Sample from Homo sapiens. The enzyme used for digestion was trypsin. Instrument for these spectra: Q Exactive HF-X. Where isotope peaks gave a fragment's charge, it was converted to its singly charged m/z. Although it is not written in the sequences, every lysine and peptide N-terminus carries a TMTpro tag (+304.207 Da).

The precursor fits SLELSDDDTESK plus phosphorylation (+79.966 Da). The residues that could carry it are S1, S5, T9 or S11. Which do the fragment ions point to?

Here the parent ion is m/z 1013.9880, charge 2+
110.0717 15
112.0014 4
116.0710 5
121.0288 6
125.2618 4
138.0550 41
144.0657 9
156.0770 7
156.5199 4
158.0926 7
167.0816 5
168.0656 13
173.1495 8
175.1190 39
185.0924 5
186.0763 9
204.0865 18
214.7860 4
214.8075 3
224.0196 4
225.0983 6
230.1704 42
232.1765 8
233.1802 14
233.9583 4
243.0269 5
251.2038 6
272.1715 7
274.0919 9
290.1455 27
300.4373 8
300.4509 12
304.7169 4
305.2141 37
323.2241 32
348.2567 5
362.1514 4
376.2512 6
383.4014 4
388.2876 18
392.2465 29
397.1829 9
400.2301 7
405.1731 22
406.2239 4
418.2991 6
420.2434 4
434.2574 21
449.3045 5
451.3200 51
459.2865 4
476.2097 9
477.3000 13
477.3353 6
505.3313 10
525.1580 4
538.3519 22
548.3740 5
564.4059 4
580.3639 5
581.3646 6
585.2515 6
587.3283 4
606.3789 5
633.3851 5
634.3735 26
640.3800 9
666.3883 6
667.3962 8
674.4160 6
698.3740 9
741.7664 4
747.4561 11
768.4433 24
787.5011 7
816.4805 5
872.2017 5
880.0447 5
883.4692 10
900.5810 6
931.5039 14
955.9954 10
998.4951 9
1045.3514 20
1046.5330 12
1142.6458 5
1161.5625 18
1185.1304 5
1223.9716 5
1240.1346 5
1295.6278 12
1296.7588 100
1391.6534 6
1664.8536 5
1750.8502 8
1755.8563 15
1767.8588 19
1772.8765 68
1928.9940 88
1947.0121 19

site: S5 | peptide: SLELS[Phospho]DDDTESK. There is a fit between b(1) at 392.2465, b(3) at 634.3735 and b(4) at 747.4561 and S5, and none between b(1) at 392.2465, b(3) at 634.3735 and b(4) at 747.4561 and S1. Fits S5, not T9: y(4) at 768.4433, y(5) at 883.4692 and y(6) at 998.4951. Putting the modification on S5 matches y(2) at 538.3519, y(4) at 768.4433 and y(5) at 883.4692; putting it on S11 does not.

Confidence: 0.99
Labelled peaks:
m/z 305.2141: cleaved tag
m/z 392.2465: b(1)
m/z 451.3200: y(1)
m/z 477.3353: a(2)
m/z 505.3313: b(2)
m/z 525.1580: internal-ELS[Phospho]D
m/z 538.3519: y(2)
m/z 606.3789: a(3)
m/z 634.3735: b(3)
m/z 667.3962: y(3)
m/z 747.4561: b(4)
m/z 768.4433: y(4)
m/z 816.4805: b(5)-H3PO4
m/z 883.4692: y(5)
m/z 931.5039: b(6)-H3PO4
m/z 998.4951: y(6)
m/z 1046.5330: b(7)-H3PO4
m/z 1161.5625: b(8)-H3PO4
m/z 1295.6278: y(9)-H3PO4
m/z 1391.6534: b(10)-H3PO4